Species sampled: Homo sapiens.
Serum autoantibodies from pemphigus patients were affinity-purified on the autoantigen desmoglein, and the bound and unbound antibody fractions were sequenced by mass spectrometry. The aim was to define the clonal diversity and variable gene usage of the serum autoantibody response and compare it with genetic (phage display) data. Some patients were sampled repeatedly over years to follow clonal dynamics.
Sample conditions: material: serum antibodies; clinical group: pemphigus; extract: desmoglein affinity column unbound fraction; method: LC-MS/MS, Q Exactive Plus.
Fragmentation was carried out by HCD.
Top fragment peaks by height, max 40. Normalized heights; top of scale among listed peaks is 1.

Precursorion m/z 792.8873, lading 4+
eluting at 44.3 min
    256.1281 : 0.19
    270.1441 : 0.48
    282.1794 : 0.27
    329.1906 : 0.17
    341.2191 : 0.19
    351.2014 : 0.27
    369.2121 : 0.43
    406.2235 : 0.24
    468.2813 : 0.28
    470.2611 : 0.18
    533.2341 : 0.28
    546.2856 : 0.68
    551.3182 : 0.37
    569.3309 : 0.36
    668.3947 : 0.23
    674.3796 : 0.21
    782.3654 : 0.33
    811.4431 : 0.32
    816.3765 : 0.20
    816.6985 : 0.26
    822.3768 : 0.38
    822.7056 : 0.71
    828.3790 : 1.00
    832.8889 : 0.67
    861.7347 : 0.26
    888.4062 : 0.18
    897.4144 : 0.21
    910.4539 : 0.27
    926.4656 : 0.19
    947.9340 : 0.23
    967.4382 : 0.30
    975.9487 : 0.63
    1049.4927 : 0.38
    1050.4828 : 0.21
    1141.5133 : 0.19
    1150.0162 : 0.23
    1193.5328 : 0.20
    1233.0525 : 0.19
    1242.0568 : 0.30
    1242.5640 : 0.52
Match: LSSVVTVPSSNFGTQTYTC(+57.02)NVDHKPSNTK [90%]
Molecular formula: C135H214N38O48S
Theoretical neutral mass: 3167.5193 Da
Explained intensity: 67%
Bonds covered: 11 of 28
From protein: Immunoglobulin heavy constant gamma 2 (IGHG2, P01859)
Protein's organism: Homo sapiens
Neutral mass: 3167.520 Da
Order not shown by the fragments: L1-V7, S10-N11, G13-Q15, Y17-V21, P25-K29
Marked peaks: {"270.1441": "b3-H2O", "369.2121": "b4-H2O", "406.2235": "y7++", "468.2813": "b5-H2O", "533.2341": "internal-PSSNF", "546.2856": "y5", "569.3309": "b6-H2O", "668.3947": "b7-H2O", "674.3796": "y6", "782.3654": "y13++", "811.4431": "y7", "828.3790": "y22+++", "832.8889": "y14++", "888.4062": "y15-NH3++", "926.4656": "y8", "967.4382": "y17-NH3++", "975.9487": "y17++", "1049.4927": "y18++", "1141.5133": "y20-NH3++", "1150.0162": "y20++", "1193.5328": "y21++", "1233.0525": "y22-H2O++", "1242.0568": "y22++", "1242.5640": "y22++ 13C"}